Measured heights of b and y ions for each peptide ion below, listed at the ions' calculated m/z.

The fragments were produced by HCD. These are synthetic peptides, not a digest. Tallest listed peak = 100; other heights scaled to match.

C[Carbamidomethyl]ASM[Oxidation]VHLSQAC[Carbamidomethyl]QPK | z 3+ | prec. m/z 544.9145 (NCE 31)
147.113=8.0 (y1)
232.075=20.0 (b2)
244.166=27.0 (y2)
319.107=2.0 (b3)
351.639=11.0 (b6(2+))
408.181=2.0 (b7(2+))
515.726=2.0 (b9(2+))
532.255=11.0 (y4)
534.766=24.0 (y9(2+))
551.244=2.0 (b10(2+))
584.301=15.0 (y10(2+))
603.292=17.0 (y5)
657.818=11.0 (y11(2+))
701.334=100.0 (y12(2+))
702.270=3.0 (b6)
731.350=9.0 (y6)
736.853=28.0 (y13(2+))
818.383=42.0 (y7)
931.467=21.0 (y8)
1068.526=8.0 (y9)
1101.482=2.0 (b10)

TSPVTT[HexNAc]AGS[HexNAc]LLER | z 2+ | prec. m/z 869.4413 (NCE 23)
175.119=16.0 (y1)
189.087=48.0 (b2)
286.140=5.0 (b3)
304.162=18.0 (y2)
385.208=66.0 (b4)
417.246=16.0 (y3)
486.256=27.0 (b5)
530.330=15.0 (y4)
775.401=100.0 (y11(2+))
1353.674=17.0 (y9)

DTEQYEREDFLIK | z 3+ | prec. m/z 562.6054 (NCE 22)
147.113=2.0 (y1)
217.082=21.0 (b2)
260.197=1.0 (y2)
346.124=2.0 (b3)
460.764=4.0 (y7(2+))
474.183=2.0 (b4)
520.349=2.0 (y4)
525.285=9.0 (y8(2+))
606.817=23.0 (y9(2+))
670.846=44.0 (y10(2+))
735.367=100.0 (y11(2+))
764.419=1.0 (y6)
785.891=3.0 (y12(2+))

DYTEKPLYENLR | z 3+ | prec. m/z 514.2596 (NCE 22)
279.098=13.0 (b2)
347.680=3.0 (y5(2+))
380.145=2.0 (b3)
402.246=3.0 (y3)
452.748=2.0 (y7(2+))
516.795=7.0 (y8(2+))
531.289=7.0 (y4)
581.317=11.0 (y9(2+))
631.841=100.0 (y10(2+))
694.352=4.0 (y5)
847.420=2.0 (b7)
904.489=7.0 (y7)

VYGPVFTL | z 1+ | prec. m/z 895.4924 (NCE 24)
320.160=2.0 (b3)
380.218=8.0 (y3)
417.213=14.0 (b4)
516.282=50.0 (b5)
576.339=44.0 (y5)
633.361=100.0 (y6)
663.350=97.0 (b6)
764.398=39.0 (b7)
796.424=10.0 (y7)

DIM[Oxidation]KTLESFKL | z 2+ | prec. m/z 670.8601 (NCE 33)
132.102=10.0 (y1)
229.118=47.1 (b2)
260.197=100.0 (y2)
376.154=32.9 (b3)
407.265=12.9 (y3)
483.287=4.3 (y8(2+))
494.297=27.1 (y4)
504.249=7.1 (b4)
556.805=41.4 (y9(2+))
605.296=18.6 (b5)
613.347=15.7 (y10(2+))
623.340=17.1 (y5)
718.380=7.1 (b6)
736.424=17.1 (y6)
837.472=35.7 (y7)
847.423=11.4 (b7)
934.455=10.0 (b8)
965.567=28.6 (y8)
1081.523=8.6 (b9)
1112.602=10.0 (y9)

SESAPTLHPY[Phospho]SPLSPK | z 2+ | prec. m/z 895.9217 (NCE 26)
147.113=5.0 (y1)
217.082=5.0 (b2)
244.166=63.0 (y2)
304.114=5.0 (b3)
331.198=51.0 (y3)
375.151=2.0 (b4)
541.334=9.0 (y5)
553.258=7.0 (y9(2+))
573.251=4.0 (b6)
609.800=2.0 (y10(2+))
628.366=2.0 (y6)
686.336=9.0 (b7)
708.850=91.0 (y12(2+))
744.368=22.0 (y13(2+))
774.343=4.0 (b14(2+))
787.884=44.0 (y14(2+))
822.869=1.0 (b15(2+))
823.394=66.0 (b8)
871.396=4.0 (y7)
968.449=100.0 (y8)
1105.508=48.0 (y9)
1218.592=6.0 (y10)
1250.509=6.0 (b11)
1319.640=3.0 (y11)
1416.692=13.0 (y12)
1460.646=24.0 (b13)
1547.678=14.0 (b14)

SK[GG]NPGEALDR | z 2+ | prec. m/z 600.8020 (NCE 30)
175.119=8.0 (y1)
290.146=3.0 (y2)
330.177=18.0 (b2)
379.196=3.0 (y7(2+))
403.230=2.0 (y3)
436.217=2.0 (y8(2+))
444.220=31.0 (b3)
474.267=6.0 (y4)
603.310=4.0 (y5)
660.331=5.0 (y6)
757.384=100.0 (y7)
871.427=64.0 (y8)

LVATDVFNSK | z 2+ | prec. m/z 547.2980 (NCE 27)
147.113=1.0 (y1)
213.160=37.0 (b2)
234.145=1.0 (y2)
284.197=5.0 (b3)
348.188=3.0 (y3)
441.222=1.0 (y8(2+))
490.756=1.0 (y9(2+))
495.256=5.0 (y4)
594.325=5.0 (y5)
709.352=8.0 (y6)
810.399=18.0 (y7)
881.436=100.0 (y8)
980.505=8.0 (y9)

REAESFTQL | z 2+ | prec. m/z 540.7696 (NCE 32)
132.102=18.0 (y1)
260.160=12.0 (y2)
286.151=2.0 (b2)
287.135=3.0 (b5(2+))
357.188=4.0 (b3)
361.208=4.0 (y3)
411.193=21.0 (b7(2+))
486.231=35.0 (b4)
573.263=79.0 (b5)
720.331=100.0 (b6)
821.379=46.0 (b7)
949.437=25.0 (b8)

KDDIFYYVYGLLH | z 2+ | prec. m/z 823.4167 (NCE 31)
156.077=100.0 (y1)
244.129=15.0 (b2)
269.161=34.0 (y2)
359.156=18.0 (b3)
382.245=6.0 (y3)
439.266=18.0 (y4)
472.240=12.0 (b4)
602.330=24.0 (y5)
619.309=9.0 (b5)
701.398=13.0 (y6)
759.369=5.0 (y12(2+))
782.372=11.0 (b6)
864.461=15.0 (y7)
945.435=12.0 (b7)
1027.525=18.0 (y8)
1044.504=13.0 (b8)
1174.593=17.0 (y9)
1207.567=5.0 (b9)
1264.589=13.0 (b10)
1377.672=12.0 (b11)
1402.704=3.0 (y11)
1490.757=6.0 (b12)
1517.731=5.0 (y12)

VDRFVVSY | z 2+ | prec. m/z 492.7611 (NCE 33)
182.081=100.0 (y1)
215.103=1.0 (b2)
269.113=79.0 (y2)
309.174=2.0 (b5(2+))
368.182=1.0 (y3)
371.204=12.0 (b3)
402.224=1.0 (b7(2+))
518.272=18.0 (b4)
617.341=81.0 (b5)
716.409=78.0 (b6)
770.420=3.0 (y6)
803.441=32.0 (b7)
885.446=6.0 (y7)

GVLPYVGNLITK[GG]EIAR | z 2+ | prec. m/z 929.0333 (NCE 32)
157.097=7.0 (b2)
175.119=7.0 (y1)
246.156=6.0 (y2)
270.181=8.0 (b3)
359.240=5.0 (y3)
367.234=3.0 (b4)
488.283=10.0 (y4)
530.297=4.0 (b5)
629.366=5.0 (b6)
664.388=7.0 (y11(2+))
730.421=10.0 (y5)
745.920=4.0 (y12(2+))
794.446=75.0 (y13(2+))
800.430=2.0 (b8)
831.468=35.0 (y6)
850.988=9.0 (y14(2+))
913.514=2.0 (b9)
944.552=43.0 (y7)
1057.636=18.0 (y8)
1171.679=17.0 (y9)
1228.701=100.0 (y10)
1327.769=37.0 (y11)
1490.833=13.0 (y12)
1587.885=46.0 (y13)

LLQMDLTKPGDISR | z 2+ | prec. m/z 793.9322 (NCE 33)
175.119=10.0 (y1)
227.175=18.0 (b2)
262.151=3.0 (y2)
355.234=28.0 (b3)
375.235=30.0 (y3)
386.719=2.0 (y7(2+))
437.243=1.0 (y8(2+))
486.274=2.0 (b4)
490.262=1.0 (y4)
493.785=3.0 (y9(2+))
547.283=4.0 (y5)
551.299=4.0 (y10(2+))
601.301=11.0 (b5)
616.819=12.0 (y11(2+))
644.336=100.0 (y6)
680.848=25.0 (y12(2+))
714.385=3.0 (b6)
737.390=15.0 (y13(2+))
772.431=30.0 (y7)
815.433=3.0 (b7)
873.479=41.0 (y8)
943.528=1.0 (b8)
986.563=29.0 (y9)
1101.590=37.0 (y10)
1212.629=2.0 (b11)
1232.630=31.0 (y11)
1360.689=12.0 (y12)
1473.773=1.0 (y13)